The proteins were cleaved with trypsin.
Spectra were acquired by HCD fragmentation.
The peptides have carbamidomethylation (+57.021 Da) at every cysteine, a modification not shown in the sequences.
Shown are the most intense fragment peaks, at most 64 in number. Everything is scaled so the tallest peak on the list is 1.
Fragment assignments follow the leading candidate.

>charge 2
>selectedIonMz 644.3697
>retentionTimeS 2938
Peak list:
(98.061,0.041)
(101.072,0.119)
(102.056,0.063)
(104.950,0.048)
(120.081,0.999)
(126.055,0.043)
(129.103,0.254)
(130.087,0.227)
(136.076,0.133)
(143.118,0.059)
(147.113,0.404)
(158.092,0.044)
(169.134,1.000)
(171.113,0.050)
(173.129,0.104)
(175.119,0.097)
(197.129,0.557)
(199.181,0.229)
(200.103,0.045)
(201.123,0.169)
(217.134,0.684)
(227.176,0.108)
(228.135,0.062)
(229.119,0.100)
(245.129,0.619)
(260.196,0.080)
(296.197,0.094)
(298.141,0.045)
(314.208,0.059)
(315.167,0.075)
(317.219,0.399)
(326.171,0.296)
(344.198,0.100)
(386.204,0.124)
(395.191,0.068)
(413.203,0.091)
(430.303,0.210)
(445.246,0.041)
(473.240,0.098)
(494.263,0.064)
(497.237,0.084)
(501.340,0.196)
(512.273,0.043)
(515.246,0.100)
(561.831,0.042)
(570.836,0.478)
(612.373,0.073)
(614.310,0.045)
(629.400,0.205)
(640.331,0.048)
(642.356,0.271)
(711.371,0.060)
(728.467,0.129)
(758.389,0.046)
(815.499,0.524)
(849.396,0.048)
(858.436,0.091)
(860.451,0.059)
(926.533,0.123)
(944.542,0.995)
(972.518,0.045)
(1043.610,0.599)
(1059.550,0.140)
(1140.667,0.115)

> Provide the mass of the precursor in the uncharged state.
It comes to 1286.725 Da, via (m/z − 1.00728) × 2.

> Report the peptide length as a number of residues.
12 residues long.

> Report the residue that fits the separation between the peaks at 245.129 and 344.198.
The gap is 99.069, which matches valine (V), residue mass 99.068.

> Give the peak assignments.
101.07,immonium Q
102.06,immonium E
120.08,immonium F
129.10,y1-H2O
130.09,y1-NH3
143.12,int(IG-CO)
147.11,y1
169.13,int(PV-CO)
171.11,int(IG)
197.13,int(PV)
200.10,int(QA)
201.12,int(VE-CO)
217.13,a2
228.14,int(VQ)
229.12,int(VE)
245.13,b2
260.20,y2
315.17,int(SVQ)
317.22,y3
326.17,int(PVE)
344.20,b3
386.20,int(SVQA)
413.20,int(PVES)
430.30,y4
445.25,a4
473.24,b4
501.34,y5
512.27,int(PVESV)
561.83,y11-H2O^2+
570.84,y11^2+
612.37,y6-NH3
629.40,y6
640.33,int(PVESVQ)
728.47,y7
815.50,y8
858.44,b8
926.53,y9-H2O
944.54,y9
1043.61,y10
1140.67,y11

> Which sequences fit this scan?
FPVESVQAIGLK [high, 99%]

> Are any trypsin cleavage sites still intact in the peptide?
None.

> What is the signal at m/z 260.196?
m/z 260.196 is y2: the last 2 residues (LK), charge 1+.